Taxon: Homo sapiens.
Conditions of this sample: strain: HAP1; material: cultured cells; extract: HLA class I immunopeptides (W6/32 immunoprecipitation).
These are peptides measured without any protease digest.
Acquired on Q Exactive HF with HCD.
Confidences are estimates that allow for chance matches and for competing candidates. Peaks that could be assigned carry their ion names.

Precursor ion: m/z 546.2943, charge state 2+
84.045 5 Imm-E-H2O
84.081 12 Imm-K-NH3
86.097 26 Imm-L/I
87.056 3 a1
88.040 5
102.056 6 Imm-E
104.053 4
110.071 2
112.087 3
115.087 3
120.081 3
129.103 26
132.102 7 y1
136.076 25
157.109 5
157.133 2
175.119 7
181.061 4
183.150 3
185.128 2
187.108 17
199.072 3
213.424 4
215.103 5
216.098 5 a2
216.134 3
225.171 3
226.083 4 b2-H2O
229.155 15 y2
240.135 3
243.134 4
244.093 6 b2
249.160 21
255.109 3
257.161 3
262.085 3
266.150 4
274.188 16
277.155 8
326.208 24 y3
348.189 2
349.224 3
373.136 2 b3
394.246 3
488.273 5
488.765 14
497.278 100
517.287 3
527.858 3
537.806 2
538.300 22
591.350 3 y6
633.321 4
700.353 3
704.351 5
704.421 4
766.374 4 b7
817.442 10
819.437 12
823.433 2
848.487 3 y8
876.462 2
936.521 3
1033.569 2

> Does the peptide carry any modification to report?
The answer is no.

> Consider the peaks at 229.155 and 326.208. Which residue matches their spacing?
A gap of 97.053 fits proline (P), residue mass 97.053.

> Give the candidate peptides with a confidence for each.
NEEKPPAPPL (prob. 99%)

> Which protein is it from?
Serine/threonine-protein kinase PAK 3 (PAK3, O75914), residues 7 to 16.

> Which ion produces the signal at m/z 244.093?
That's b2 at m/z 244.093, in other words the first 2 residues (NE), charge 1+.

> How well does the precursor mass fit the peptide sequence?
Calculated m/z 546.2902 implies an error of +7.5 ppm.